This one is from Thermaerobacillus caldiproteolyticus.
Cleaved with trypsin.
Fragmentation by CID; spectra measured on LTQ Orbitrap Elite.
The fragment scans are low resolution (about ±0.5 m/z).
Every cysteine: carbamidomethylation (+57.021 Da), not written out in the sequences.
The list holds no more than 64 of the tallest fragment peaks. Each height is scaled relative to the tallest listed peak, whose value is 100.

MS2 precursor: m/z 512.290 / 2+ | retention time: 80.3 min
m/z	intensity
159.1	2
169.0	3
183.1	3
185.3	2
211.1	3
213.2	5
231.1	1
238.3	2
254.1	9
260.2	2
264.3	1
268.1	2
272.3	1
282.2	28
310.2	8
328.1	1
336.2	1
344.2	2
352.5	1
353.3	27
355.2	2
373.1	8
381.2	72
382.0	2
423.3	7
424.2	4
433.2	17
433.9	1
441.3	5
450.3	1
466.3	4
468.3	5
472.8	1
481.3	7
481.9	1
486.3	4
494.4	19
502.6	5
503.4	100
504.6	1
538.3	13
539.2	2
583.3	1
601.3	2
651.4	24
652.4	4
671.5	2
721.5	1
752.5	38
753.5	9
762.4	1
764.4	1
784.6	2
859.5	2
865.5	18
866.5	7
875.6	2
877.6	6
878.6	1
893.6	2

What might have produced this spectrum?
GTLTLDYLK [confident, 99%]

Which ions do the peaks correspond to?
ion	m/z
precursor-H2O++	503.4
y6+	752.5
y5+	651.4
y7+	865.5
y7++	433.2
y4+	538.3
y6+ isotope	753.5
b3-H2O+	254.1
b4+	373.1
y7+ isotope	866.5
y3+	423.3
b8+	877.6
b5-H2O+	468.3
y5+ isotope	652.4
b5+	486.3
b2+	159.1
b6+	601.3
y4+ isotope	539.2
b8+ isotope	878.6

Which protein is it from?
Histidinol-phosphatase (HNR31_000012, A0A7V9Z3E1), residues 12 to 20.

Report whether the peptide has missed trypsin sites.
Missed cleavages: none.